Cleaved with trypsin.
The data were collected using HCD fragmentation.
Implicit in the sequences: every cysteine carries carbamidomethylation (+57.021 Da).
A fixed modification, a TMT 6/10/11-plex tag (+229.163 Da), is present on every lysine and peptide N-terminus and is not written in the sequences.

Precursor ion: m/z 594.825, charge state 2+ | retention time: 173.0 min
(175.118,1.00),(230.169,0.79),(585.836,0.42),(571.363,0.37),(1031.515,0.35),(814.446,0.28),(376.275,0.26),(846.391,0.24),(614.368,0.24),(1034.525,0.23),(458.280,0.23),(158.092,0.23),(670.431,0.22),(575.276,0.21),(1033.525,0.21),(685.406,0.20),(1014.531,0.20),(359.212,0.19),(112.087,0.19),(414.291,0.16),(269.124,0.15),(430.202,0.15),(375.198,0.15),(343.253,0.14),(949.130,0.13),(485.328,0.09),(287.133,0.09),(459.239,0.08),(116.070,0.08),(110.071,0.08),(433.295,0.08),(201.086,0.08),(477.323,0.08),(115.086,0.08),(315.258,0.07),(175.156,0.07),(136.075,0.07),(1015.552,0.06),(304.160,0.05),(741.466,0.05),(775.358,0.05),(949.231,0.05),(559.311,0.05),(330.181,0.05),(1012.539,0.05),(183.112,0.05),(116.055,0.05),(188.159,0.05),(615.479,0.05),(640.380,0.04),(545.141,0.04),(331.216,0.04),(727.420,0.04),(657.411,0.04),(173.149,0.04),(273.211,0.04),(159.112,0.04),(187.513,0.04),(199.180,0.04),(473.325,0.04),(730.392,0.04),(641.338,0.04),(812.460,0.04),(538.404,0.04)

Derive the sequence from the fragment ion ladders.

Neutral precursor mass: 1187.635 Da, from m/z 594.825 at charge 2+.

The y-ion series, read from the C-terminus, with a start of 19.018 (water plus a proton):
y1 175.118: +156.100 = R
y2 304.160: +129.042 = E
y3 375.198: +71.038 = A
y5 575.276: +200.078 = tentatively A + E, order unknown
y7 775.358: +200.082 = tentatively A + E, order unknown
y8 846.391: +71.033 = A
Going from the last y ion to the whole peptide (MH+): 342.25 = L/I with the terminal +229.16

Starting from a proton (1.007), the b series reads from the N-terminus:
b1 343.253: +342.246 = L/I with the terminal +229.16
b2 414.291: +71.038 = A
b3 485.328: +71.037 = A
b4 614.368: +129.040 = E
b5 685.406: +71.038 = A
b6 814.446: +129.040 = E
b8 1014.531: +200.085 = tentatively A + E, order unknown
MH+ - H2O - last b ion: 156.10 = R

It matches LAAEAEAER, which is 1187.635 Da by calculation. The mass differences alone cannot distinguish L from I.

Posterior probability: 99%
Peak identities:
  175.118 y1
  304.160 y2
  375.198 y3
  575.276 y5
  775.358 y7
  846.391 y8
  343.253 b1
  414.291 b2
  485.328 b3
  614.368 b4
  685.406 b5
  814.446 b6
  1014.531 b8
  158.092 y1-NH3
  287.133 y2-NH3
  315.258 a1
  657.411 a5
  112.087 imm(R-NH3)
  230.169 cleaved tag